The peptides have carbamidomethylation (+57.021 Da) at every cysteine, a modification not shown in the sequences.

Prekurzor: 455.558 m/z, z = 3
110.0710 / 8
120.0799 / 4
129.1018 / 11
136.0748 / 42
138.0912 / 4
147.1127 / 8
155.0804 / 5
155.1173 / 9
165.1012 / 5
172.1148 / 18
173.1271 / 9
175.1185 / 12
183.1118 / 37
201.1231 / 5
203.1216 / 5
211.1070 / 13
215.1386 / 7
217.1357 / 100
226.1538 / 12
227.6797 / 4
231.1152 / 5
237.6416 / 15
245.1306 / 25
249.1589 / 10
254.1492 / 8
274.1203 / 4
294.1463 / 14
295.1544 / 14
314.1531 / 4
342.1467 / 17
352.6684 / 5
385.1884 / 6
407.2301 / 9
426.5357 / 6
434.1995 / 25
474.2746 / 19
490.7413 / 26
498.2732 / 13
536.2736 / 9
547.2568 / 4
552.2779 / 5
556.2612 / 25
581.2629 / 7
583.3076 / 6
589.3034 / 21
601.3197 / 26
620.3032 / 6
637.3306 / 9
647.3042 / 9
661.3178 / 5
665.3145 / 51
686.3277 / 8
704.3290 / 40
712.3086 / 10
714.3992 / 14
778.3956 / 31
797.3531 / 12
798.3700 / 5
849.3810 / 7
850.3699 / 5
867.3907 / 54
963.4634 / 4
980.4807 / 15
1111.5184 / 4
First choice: AT(-18.01)VMLYDDGNKR (confidence 85%)
Formula: C58H93N17O19S; Calculated mass: 1363.6554 Da; Share of listed intensity explained: 61%; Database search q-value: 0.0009; Stretches of unproven order: A1-T2, G9-K11
Peak annotations:
imm Y: 136.07
b2: 155.08
internal-T(-18.01)V-CO: 155.12
internal-T(-18.01)V-H2O: 165.10
y1: 175.12
internal-T(-18.01)V: 183.11
internal-VM-CO: 203.12
internal-ML-CO: 217.14
a3: 226.15
internal-VM: 231.12
y4^2: 237.64
internal-ML: 245.13
b3: 254.15
y5^2: 295.15
internal-T(-18.01)VM: 314.15
y6^2: 352.67
b4: 385.19
y7^2: 434.20
y4: 474.27
y8^2: 490.74
b5: 498.27
y9-H2O^2: 547.26
y9^2: 556.26
y5: 589.30
y6: 704.33
y7-H2O: 849.38
y7-NH3: 850.37
y7: 867.39
y8: 980.48
y9: 1111.52

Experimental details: Origin (species): Homo sapiens. Digestion: trypsin. Fragmentation was carried out by HCD, with Orbitrap Exploris 480 as the instrument.